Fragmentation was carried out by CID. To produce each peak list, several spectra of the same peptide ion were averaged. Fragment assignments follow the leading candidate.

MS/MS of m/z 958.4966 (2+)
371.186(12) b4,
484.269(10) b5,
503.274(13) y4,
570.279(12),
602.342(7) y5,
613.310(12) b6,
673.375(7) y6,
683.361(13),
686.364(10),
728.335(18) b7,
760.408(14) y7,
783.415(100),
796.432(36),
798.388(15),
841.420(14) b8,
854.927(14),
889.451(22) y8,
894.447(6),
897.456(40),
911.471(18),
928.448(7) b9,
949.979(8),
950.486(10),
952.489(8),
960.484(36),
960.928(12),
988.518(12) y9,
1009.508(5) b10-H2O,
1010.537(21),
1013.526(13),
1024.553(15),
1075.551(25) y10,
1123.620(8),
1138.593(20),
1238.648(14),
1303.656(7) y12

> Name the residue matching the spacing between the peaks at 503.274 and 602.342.
Subtraction gives 99.068, which matches the residue mass of valine (V) (99.068).

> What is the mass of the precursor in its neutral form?
The calculation (m/z − 1.00728) × 2 returns 1914.979 Da.

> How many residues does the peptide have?
18 residues in total.

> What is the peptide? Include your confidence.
{"IDAALEDLSVESAVDLQK": 0.99}

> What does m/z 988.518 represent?
Identity of m/z 988.518: y9 - the last 9 residues (VESAVDLQK), charge 1+.